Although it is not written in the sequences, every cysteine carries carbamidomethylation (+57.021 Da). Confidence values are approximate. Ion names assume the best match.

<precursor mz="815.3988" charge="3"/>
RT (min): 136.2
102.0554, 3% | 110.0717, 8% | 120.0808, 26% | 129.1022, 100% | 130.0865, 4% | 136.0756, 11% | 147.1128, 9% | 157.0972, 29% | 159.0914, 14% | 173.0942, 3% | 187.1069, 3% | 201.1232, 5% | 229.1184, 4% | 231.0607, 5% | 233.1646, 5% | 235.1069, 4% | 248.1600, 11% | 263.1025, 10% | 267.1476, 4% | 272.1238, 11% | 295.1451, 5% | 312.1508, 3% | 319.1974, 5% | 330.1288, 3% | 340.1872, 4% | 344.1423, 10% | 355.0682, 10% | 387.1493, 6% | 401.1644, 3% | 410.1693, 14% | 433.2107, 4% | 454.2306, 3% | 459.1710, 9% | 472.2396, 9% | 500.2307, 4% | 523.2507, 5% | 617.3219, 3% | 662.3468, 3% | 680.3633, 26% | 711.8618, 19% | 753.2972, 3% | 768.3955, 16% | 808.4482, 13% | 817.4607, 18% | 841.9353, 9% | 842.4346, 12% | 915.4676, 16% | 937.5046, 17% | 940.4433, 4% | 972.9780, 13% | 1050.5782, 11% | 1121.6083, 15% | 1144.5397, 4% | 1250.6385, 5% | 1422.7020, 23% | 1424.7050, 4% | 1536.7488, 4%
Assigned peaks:
- 147.1128: y1
- 248.1600: y2
- 319.1974: y3
- 680.3633: y6
- 808.4482: y7
- 937.5046: y8
- 1050.5782: y9
- 1121.6083: y10
- 1250.6385: y11
- 1422.7020: y13
- 711.8618: y13++
- 768.3955: y14++
- 841.9353: y15++
- 915.4676: y16++
- 972.9780: y17++
- 1144.5397: y20++
- 157.0972: b2
- 272.1238: b3
- 387.1493: b4
- 500.2307: b5
- 130.0865: y1-NH3
- 662.3468: y6-H2O
- 617.3219: y11-NH3++
- 129.1022: a2
- 472.2396: a5
- 201.1232: int. DL-CO
- 229.1184: int. DL
- 231.0607: int. DD
- 235.1069: int. YA
- 263.1025: int. DF
- 267.1476: int. FF-CO
- 295.1451: int. FF
- 330.1288: int. VDD
- 344.1423: int. DDL
- 410.1693: int. DFF
- 459.1710: int. DDLD
- 523.2507: int. LDFF
- 102.0554: imm E
- 120.0808: imm F
- 136.0756: imm Y
- 842.4346: y15++ M+1
Top hit: GVDDLDFFIGDEAIEKPTYATK
Est. probability: 99%
Close rivals: nothing close
Modifications: none | Theoretical neutral mass: 2443.1795 Da | Error: -2.0 ppm | Explained intensity: 84% | Cleavages seen: 17 of 21 | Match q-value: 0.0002 | From protein: Actin-related protein 3 (ACTR3, P61158) | Location: 54-75 | Measured neutral mass: 2443.175 Da | Residues the ladder does not order: G1-V2, G10-D11, P17-Y19

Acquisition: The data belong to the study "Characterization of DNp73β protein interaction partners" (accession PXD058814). Organism of origin: Homo sapiens. Co-IP eluted from Sepharose beads in SDS/DTT; reduction, alkylation, SP3 bead clean-up and overnight trypsin digestion; peptides separated on Ultimate 3000 nanoLC and analysed by data-dependent acquisition on Q Exactive instruments. Conditions of this sample: strain: Saos-2; material: cells; extract: co-immunoprecipitate. Proteolytic enzyme: trypsin. The peptide ions were fragmented by HCD; the mass spectrometer was Q Exactive HF.